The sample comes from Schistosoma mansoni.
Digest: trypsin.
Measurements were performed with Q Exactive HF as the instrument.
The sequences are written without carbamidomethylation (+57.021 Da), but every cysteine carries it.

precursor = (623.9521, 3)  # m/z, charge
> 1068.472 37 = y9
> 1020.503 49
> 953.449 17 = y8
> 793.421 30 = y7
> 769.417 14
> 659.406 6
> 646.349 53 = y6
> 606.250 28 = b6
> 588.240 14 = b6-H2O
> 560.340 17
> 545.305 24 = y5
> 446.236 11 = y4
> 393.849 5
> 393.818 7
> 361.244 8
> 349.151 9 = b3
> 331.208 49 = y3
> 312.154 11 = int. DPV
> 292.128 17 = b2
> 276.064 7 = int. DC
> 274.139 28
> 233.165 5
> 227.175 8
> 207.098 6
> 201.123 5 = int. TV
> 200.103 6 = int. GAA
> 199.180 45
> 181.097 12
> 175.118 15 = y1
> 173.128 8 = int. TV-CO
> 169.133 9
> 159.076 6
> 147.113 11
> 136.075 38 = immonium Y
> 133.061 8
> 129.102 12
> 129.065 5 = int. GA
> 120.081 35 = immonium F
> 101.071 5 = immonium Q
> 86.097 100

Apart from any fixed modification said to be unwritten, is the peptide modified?
Nope.

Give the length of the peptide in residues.
Number of residues: 17.

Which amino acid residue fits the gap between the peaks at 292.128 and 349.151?
A gap of 57.023 fits glycine (G), residue mass 57.021.

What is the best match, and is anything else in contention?
YQGAADPVDCFTVDGVR
Assignment confidence: very strong
Close rivals: nothing close
Further peaks fit a co-eluting peptide: LIDDMVAQTLK (2+), giving y1 147.113, b2 227.175, y3 361.244, y5 560.340, y6 659.406, y9 1020.503